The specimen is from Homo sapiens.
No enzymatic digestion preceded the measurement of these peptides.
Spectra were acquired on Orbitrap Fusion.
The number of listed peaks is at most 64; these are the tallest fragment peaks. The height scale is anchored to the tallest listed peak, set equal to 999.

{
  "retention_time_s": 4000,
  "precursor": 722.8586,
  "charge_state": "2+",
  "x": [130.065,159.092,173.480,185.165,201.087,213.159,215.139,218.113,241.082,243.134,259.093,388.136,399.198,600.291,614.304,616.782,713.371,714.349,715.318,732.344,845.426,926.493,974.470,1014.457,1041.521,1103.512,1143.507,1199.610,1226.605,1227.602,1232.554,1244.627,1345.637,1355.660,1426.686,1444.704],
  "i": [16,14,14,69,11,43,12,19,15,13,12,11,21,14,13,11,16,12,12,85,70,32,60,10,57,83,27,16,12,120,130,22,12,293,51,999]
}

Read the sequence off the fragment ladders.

The precursor is at m/z 722.8586, its charge is 2+, and its neutral mass is 1443.703 Da.

Here is the y series, read from the C-terminus and starting from water plus a proton (19.018):
y2 218.113: +199.095 = maybe A + Q; order not shown
y 732.344: +514.231 = a gap, left open
y 845.426: +113.082 = L/I
y 974.470: +129.044 = E
y 1103.512: +129.042 = E
y 1232.554: +129.042 = E
y 1345.637: +113.083 = L/I
Going from the last y ion to the whole peptide (MH+): 99.07 = V

b series (read from the N-terminus; start 1.007, a proton):
b2 213.159: +212.152 = maybe L/I + V; order not shown
b 600.291: +387.132 = a gap, left open
b 713.371: +113.080 = L/I
b 926.493: +213.122 = maybe G + R, or N + V; order not shown
b 1041.521: +115.028 = D
b 1227.602: +186.081 = W
b 1355.660: +128.058 = Q
The gap from the last b ion to the whole peptide (MH+, less water) is 71.04, which corresponds to A

Together the steps give VLEEEL{213.122}DWQA, with each open stretch written as its mass. Mass does not tell L from I, so L stands for either.

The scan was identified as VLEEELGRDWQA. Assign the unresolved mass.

Gap 213.122 -> GR (213.123)
Calculated mass 1443.699 Da; observed 1443.703 Da.

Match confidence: 99%
Peak identities: 159.092 [W immonium], 185.165 [a2+], 201.087 [y2-NH3+], 213.159 [b2+], 215.139 [int. LE-CO], 218.113 [y2+], 241.082 [int. EE-H2O], 243.134 [int. LE], 259.093 [int. EE], 388.136 [int. EEE], 600.291 [b5+], 614.304 [b10++], 616.782 [y10++], 713.371 [b6+], 714.349 [precursor-NH3++], 715.318 [y6-NH3+], 732.344 [y6+], 845.426 [y7+], 926.493 [b8+], 974.470 [y8+], 1041.521 [b9+], 1103.512 [y9+], 1199.610 [a10+], 1227.602 [b10+], 1232.554 [y10+], 1345.637 [y11+], 1355.660 [b11+], 1444.704 [precursor+]